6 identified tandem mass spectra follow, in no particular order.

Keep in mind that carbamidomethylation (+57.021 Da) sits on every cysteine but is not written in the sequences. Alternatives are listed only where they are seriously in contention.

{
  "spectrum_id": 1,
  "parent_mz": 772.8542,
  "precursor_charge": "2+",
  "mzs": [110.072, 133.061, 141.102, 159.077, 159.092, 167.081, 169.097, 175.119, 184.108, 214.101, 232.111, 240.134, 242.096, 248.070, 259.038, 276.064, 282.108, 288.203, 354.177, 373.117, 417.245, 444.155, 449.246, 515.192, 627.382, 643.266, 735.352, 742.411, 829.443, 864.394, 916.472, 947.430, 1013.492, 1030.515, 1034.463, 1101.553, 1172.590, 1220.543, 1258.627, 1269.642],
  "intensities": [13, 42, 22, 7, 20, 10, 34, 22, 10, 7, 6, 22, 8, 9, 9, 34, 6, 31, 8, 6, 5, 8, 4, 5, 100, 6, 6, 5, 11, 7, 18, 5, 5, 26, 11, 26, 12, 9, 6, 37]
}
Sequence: DCPAANSSDPIEIR
Confidence: very strong, 99%
Formula: C62H101N19O25S
Peak labels: internal-PA-CO at 141.10, internal-PA at 169.10, y1 at 175.12, internal-PAA at 240.13, a2 at 248.07, b2 at 276.06, y2 at 288.20, internal-PAAN at 354.18, b3 at 373.12, y3 at 417.25, b4 at 444.16, b5 at 515.19, y5 at 627.38, y6 at 742.41, y7 at 829.44, y8 at 916.47, y9-NH3 at 1013.49, y9 at 1030.52, y10 at 1101.55, y11 at 1172.59, y12 at 1269.64

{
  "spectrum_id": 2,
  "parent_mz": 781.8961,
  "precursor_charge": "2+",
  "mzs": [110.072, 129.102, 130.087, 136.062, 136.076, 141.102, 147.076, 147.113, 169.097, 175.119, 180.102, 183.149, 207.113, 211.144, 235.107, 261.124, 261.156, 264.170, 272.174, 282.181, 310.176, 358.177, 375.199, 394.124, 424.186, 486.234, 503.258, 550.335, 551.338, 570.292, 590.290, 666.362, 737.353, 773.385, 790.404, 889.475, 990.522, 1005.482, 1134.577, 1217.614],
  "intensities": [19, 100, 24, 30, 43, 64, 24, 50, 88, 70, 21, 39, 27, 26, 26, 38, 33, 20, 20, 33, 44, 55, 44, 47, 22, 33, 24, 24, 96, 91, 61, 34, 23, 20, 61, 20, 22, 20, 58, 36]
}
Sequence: APLM[Oxidation]GSTVSLSQNNK
Confidence: very strong, 99%
Formula: C64H111N19O24S
Peak labels: y1-H2O at 129.10, y1-NH3 at 130.09, a2 at 141.10, y1 at 147.11, b2 at 169.10, internal-PL-CO at 183.15, internal-PL at 211.14, y2 at 261.16, b3-H2O at 264.17, b3 at 282.18, internal-PLM[Oxidation] at 358.18, y3 at 375.20, b5 at 486.23, y4 at 503.26, y5 at 590.29, b8 at 773.39, y7 at 790.40, y8 at 889.48, y9 at 990.52, y11 at 1134.58, y12-CH4SO at 1217.61

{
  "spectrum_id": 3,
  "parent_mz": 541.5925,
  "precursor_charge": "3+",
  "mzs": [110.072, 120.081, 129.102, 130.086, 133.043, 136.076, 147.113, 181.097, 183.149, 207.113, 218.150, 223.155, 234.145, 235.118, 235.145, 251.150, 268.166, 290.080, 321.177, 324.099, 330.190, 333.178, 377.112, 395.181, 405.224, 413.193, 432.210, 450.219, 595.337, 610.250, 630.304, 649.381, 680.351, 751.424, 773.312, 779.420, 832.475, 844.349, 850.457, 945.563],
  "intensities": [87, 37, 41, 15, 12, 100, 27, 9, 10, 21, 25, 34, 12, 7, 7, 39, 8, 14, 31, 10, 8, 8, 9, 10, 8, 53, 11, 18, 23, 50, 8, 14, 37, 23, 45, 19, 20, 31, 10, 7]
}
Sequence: FQHPLGVAYCESSK
Confidence: very strong, 99%
Formula: C72H107N19O22S
Peak labels: H immonium at 110.07, F immonium at 120.08, y1-H2O at 129.10, y1-NH3 at 130.09, C(cam) immonium at 133.04, Y immonium at 136.08, y1 at 147.11, y2 at 234.15, internal-HP at 235.12, internal-PLG at 268.17, internal-CE at 290.08, y3 at 321.18, internal-YC at 324.10, internal-CES at 377.11, b3-H2O at 395.18, internal-HPLG at 405.22, b3 at 413.19, y4-H2O at 432.21, y4 at 450.22, y5 at 610.25, b6 at 680.35, a7 at 751.42, y6 at 773.31, b7 at 779.42, y7 at 844.35, b8 at 850.46

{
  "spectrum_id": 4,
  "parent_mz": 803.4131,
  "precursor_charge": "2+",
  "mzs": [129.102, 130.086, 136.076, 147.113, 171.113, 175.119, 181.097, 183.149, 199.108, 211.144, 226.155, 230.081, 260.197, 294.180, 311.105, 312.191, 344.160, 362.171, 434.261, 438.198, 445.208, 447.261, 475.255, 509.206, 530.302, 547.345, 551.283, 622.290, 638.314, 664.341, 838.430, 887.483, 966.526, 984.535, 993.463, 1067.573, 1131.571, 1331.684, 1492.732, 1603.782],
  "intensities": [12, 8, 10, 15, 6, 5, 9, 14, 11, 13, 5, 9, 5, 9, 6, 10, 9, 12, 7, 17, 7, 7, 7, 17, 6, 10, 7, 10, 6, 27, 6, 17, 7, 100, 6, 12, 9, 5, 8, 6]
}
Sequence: LPTYM[Oxidation]PPQDLSSIK
Confidence: very strong, 99%
Formula: C72H116N16O23S
Peak labels: y1-H2O at 129.10, y1-NH3 at 130.09, Y immonium at 136.08, y1 at 147.11, internal-PT-CO at 171.11, internal-PT-H2O at 181.10, a2 at 183.15, internal-PT at 199.11, b2 at 211.14, y2 at 260.20, b3-H2O at 294.18, internal-YM[Oxidation] at 311.11, b3 at 312.19, internal-PTY-H2O at 344.16, internal-PTY at 362.17, y4 at 434.26, internal-PPQD at 438.20, a4 at 447.26, b4 at 475.26, internal-PTYM[Oxidation] at 509.21, y5 at 547.35, internal-PPQDL at 551.28, b5 at 622.29, internal-PPQDLS at 638.31, y8 at 887.48, y9-H2O at 966.53, y9 at 984.54, y10-CH4SO at 1067.57, y10 at 1131.57, y12-CH4SO at 1331.68, y13 at 1492.73

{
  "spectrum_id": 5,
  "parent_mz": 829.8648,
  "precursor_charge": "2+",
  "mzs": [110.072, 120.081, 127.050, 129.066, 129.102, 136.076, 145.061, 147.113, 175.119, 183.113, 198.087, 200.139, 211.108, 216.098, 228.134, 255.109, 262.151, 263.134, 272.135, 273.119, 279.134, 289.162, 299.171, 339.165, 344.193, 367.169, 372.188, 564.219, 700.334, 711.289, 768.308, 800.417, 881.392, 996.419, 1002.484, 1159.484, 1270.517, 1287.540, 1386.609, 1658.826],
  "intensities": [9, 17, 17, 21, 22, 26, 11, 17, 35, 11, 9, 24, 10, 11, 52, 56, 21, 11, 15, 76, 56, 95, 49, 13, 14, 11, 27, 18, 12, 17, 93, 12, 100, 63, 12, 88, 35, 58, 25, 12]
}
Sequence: GSQVQYDIGFCDNR
Confidence: very strong, 99%
Formula: C69H103N21O25S
Peak labels: F immonium at 120.08, b2-H2O at 127.05, Y immonium at 136.08, b2 at 145.06, y1 at 175.12, internal-SQ-H2O at 198.09, internal-QV-CO at 200.14, internal-SQ at 216.10, internal-QV at 228.13, b3-H2O at 255.11, y2-NH3 at 272.14, b3 at 273.12, y2 at 289.16, a4 at 344.19, b4 at 372.19, y4 at 564.22, y5 at 711.29, y6 at 768.31, y7 at 881.39, y8 at 996.42, y9 at 1159.48, y10-NH3 at 1270.52, y10 at 1287.54, y11 at 1386.61

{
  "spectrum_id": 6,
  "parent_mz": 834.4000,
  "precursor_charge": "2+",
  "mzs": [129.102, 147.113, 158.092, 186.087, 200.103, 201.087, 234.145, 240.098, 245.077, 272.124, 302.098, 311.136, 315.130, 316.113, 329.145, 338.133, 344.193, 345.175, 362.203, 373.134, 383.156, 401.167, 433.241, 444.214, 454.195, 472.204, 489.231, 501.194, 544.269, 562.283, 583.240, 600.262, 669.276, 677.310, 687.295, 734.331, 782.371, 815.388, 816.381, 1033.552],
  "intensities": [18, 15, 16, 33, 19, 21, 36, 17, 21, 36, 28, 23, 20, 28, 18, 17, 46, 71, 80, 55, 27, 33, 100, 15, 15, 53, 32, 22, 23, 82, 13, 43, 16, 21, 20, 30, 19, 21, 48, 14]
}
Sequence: NAEQQTTLSNSM[Oxidation]TVK
Confidence: strong, 90%
Formula: C66H114N20O28S
Peak labels: y1-H2O at 129.10, y1 at 147.11, a2 at 158.09, b2 at 186.09, b3 at 315.13, y7 at 782.37, y10-CH4SO at 1033.55

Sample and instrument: The study covers Spodoptera frugiperda and Trichoplusia ni. Protease for the digest: trypsin. Charge deconvolution was applied to those fragments whose charge was readable.